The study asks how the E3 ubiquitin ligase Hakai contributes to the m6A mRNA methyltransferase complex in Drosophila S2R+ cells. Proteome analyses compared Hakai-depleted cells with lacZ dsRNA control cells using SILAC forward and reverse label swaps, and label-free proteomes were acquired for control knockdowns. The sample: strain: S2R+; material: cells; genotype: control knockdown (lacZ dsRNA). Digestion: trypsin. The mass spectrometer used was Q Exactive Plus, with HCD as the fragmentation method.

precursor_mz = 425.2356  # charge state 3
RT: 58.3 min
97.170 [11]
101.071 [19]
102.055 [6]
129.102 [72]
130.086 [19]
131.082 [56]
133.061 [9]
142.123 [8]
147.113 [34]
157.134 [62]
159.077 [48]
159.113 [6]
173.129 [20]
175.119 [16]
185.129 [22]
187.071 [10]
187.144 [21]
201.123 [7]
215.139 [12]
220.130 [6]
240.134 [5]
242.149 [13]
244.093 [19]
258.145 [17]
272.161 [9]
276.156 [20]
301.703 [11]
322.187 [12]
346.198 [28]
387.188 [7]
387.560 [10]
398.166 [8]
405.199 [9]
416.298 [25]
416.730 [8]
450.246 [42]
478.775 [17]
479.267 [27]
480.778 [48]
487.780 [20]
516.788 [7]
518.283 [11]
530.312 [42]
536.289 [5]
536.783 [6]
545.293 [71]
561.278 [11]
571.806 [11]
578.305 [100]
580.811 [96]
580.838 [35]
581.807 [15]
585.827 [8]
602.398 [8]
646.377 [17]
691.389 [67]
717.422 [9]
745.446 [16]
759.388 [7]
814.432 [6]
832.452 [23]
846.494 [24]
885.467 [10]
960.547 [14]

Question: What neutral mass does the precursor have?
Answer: 1272.685 Da, which is the difference m/z − 1.00728 multiplied by 3.

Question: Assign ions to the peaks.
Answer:
- y1, 147.113
- y2, 276.156
- y3, 405.199
- y4, 518.283
- y5, 646.377
- y6, 745.446
- y7, 846.494
- y8 2+, 487.780
- y9 2+, 545.293
- y10 2+, 580.811
- b2, 185.129
- y1-H2O, 129.102
- y1-NH3, 130.086
- y2-H2O, 258.145
- y3-H2O, 387.188
- y8-H2O 2+, 478.775
- y8-NH3 2+, 479.267
- y9-H2O 2+, 536.289
- y9-NH3 2+, 536.783
- y10-H2O 2+, 571.806
- a2, 157.134
- a3, 272.161
- imm(Q), 101.071
- imm(E), 102.055

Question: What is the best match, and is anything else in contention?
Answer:
  LADQTVKIEEK (highly likely)